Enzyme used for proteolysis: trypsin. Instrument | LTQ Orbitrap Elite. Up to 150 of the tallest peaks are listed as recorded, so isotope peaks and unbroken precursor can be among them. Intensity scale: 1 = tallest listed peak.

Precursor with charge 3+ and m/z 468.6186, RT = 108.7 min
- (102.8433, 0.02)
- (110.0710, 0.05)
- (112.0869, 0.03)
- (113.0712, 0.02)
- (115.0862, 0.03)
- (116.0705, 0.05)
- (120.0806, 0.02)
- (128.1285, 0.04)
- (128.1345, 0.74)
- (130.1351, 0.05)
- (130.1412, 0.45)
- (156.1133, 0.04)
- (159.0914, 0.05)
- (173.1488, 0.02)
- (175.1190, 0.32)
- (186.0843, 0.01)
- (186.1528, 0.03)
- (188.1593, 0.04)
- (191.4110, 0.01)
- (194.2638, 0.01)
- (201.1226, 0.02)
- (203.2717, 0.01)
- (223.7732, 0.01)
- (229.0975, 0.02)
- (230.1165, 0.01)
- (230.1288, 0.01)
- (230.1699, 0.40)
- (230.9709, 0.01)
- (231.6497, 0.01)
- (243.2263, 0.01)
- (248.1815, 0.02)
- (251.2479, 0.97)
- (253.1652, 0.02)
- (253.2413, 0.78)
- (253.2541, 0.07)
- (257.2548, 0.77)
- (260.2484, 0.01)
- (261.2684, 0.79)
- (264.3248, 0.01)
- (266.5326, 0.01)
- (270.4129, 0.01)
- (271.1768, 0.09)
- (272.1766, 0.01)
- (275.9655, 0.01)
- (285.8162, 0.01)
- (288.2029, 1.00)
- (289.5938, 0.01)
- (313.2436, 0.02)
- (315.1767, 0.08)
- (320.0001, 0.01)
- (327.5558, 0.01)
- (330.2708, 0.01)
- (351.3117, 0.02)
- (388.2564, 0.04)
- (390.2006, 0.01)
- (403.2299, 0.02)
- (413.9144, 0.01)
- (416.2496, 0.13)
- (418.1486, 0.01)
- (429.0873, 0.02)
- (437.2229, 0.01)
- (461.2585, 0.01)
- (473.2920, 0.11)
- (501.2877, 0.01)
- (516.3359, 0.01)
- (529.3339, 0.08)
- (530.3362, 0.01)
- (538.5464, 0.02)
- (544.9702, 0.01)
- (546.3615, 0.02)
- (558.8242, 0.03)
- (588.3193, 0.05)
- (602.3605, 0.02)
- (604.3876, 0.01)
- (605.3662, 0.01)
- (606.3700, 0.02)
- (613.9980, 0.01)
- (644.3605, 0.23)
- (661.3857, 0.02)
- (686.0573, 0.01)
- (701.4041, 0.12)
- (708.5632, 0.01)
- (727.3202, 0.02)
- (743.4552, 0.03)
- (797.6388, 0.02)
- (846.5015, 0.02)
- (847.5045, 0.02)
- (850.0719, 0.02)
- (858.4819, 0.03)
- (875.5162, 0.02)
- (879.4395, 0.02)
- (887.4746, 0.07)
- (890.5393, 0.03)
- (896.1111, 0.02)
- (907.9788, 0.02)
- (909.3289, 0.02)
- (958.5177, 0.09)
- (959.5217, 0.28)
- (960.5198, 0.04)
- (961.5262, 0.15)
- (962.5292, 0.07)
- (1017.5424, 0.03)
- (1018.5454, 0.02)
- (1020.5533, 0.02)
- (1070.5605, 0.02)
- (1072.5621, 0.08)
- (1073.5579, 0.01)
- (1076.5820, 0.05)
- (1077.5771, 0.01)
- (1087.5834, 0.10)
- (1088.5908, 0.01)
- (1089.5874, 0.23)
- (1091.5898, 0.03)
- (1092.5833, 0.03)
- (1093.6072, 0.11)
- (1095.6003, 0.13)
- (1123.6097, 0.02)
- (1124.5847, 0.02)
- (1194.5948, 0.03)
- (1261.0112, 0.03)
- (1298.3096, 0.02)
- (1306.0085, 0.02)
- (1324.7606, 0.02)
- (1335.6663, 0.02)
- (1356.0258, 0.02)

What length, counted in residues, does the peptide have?
Number of residues: 7.

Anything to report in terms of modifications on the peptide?
Yes, the peptide is modified: a TMT 6/10/11-plex tag on the N-terminus and a TMT 6/10/11-plex tag on K4.

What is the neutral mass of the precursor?
Using (m/z − 1.00728) × 3, the mass is 1402.834 Da.

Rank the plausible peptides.
(+229.16)-WLDK(+229.16)DLR
Confidence: 99%

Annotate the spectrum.
imm. R-NH3 (112.0869); reporter (128.1285); reporter (128.1345); reporter (130.1351); reporter (130.1412); imm. W (159.0914); y1 (175.1190); cleaved tag (230.1699); y2-NH3 (271.1768); y2 (288.2029); a1 (388.2564); y3 (403.2299); b1 (416.2496); b2 (529.3339); b2 isotope (530.3362); b5++ (558.8242); int(DK(+229.16)D) (588.3193); b3 (644.3605); int(LDK(+229.16)D) (701.4041); y4-NH3 (743.4552); y5-NH3 (858.4819); y5 (875.5162)

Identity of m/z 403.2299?
m/z 403.2299 represents y3, namely the last 3 residues (DLR), charge 1+.

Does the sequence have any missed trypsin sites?
1 skipped, after K4.